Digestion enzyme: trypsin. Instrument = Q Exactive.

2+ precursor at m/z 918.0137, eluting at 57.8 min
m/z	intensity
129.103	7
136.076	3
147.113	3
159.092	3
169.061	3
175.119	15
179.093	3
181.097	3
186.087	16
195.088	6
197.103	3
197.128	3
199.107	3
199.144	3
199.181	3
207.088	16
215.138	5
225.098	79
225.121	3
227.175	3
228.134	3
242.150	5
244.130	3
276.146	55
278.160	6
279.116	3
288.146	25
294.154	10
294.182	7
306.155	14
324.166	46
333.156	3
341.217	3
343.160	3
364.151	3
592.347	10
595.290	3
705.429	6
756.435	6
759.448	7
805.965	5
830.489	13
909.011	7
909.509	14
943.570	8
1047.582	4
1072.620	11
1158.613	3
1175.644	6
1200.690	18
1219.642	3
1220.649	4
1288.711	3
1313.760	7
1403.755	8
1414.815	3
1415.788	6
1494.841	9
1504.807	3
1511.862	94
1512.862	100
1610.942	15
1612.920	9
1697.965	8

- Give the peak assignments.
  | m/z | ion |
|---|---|
| 175.119 | y1+ +R |
| 759.448 | y6+ |
| 830.489 | y7+ +A |
| 943.570 | y8+ +I |
| 1072.620 | y9+ +E |
| 1200.690 | y10+ +Q |
| 1313.760 | y11+ +I |
| 1414.815 | y12+ +T |
| 1511.862 | y13+ +P |
| 756.435 | y13++ |
| 1610.942 | y14+ +V |
| 805.965 | y14++ |
| 1697.965 | y15+ +S |
| 225.098 | b2+ +HS |
| 324.166 | b3+ +V |
| 1494.841 | y13-NH3+ |
| 207.088 | b2-H2O+ |
| 306.155 | b3-H2O+ |
| 197.103 | a2+ |
| 909.011 | precursor-H2O++ |
| 909.509 | precursor-NH3++ |
| 181.097 | internal PT-H2O |
| 186.087 | internal AN |
| 197.128 | internal VP |
| 199.107 | internal PT |
| 199.181 | internal LL-CO |
| 215.138 | internal TI |
| 227.175 | internal LL |
| 228.134 | internal NL |
| 242.150 | internal IQ |
| 1512.862 | y13+ M+1 |

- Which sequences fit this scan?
  HSVPTIQEIANLMLLR
Probability correct: 0.99